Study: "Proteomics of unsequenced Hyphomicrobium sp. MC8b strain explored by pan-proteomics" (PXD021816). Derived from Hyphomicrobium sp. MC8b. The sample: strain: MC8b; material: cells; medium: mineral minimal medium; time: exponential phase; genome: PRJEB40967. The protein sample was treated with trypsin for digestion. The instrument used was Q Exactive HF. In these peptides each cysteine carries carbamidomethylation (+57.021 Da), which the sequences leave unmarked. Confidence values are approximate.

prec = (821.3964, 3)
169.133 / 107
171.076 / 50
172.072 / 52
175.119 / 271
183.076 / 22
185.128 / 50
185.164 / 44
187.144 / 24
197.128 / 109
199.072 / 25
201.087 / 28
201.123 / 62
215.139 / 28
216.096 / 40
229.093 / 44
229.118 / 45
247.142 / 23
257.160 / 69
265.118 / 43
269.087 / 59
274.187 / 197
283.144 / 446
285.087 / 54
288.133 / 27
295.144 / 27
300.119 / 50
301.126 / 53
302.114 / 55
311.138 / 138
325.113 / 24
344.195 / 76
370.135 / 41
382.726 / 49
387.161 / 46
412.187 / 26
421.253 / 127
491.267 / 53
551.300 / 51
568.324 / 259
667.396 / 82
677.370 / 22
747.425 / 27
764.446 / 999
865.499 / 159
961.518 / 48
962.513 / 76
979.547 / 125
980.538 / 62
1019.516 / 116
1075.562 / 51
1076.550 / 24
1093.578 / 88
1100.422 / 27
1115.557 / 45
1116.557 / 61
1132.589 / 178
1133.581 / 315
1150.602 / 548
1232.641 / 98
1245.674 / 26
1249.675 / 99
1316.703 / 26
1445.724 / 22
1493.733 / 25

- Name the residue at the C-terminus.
  Arginine [R].

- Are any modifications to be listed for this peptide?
  None.

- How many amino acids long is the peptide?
  Its length is 21 residues.

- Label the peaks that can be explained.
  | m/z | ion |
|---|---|
| 169.133 | internal PV-CO |
| 172.072 | internal GN |
| 175.119 | y1+ |
| 197.128 | internal PV |
| 201.123 | internal DL-CO |
| 216.096 | internal NT |
| 229.093 | internal NN |
| 229.118 | internal DL |
| 247.142 | internal VF |
| 257.160 | y2-NH3+ |
| 265.118 | internal YT |
| 274.187 | y2+ |
| 283.144 | a2+ |
| 295.144 | internal FF |
| 302.114 | internal WD |
| 311.138 | b2+ |
| 344.195 | internal PVF |
| 382.726 | y6++ |
| 387.161 | internal GNNT |
| 412.187 | b3+ |
| 421.253 | y3+ |
| 491.267 | internal PVFF |
| 551.300 | y4-NH3+ |
| 568.324 | y4+ |
| 667.396 | y5+ |
| 747.425 | y6-NH3+ |
| 764.446 | y6+ |
| 865.499 | y7+ |
| 961.518 | y8-H2O+ |
| 962.513 | y8-NH3+ |
| 979.547 | y8+ |
| 1075.562 | y9-H2O+ |
| 1076.550 | y9-NH3+ |
| 1093.578 | y9+ |
| 1100.422 | b9+ |
| 1132.589 | y10-H2O+ |
| 1133.581 | y10-NH3+ |
| 1150.602 | y10+ |
| 1232.641 | y11-NH3+ |
| 1249.675 | y11+ |

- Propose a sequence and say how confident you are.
  FYTSEGNWDLVGNNTPVFFVR
Certainty: 0.99
Alternative assignments: none in contention

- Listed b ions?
  b2, b3 and b9.

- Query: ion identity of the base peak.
  m/z 764.446 is identified as y6+, representing the last 6 residues (PVFFVR), charge 1+.

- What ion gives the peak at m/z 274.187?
  The signal at m/z 274.187 corresponds to y2+, namely the last 2 residues (VR), charge 1+.

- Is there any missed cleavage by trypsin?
  There are none.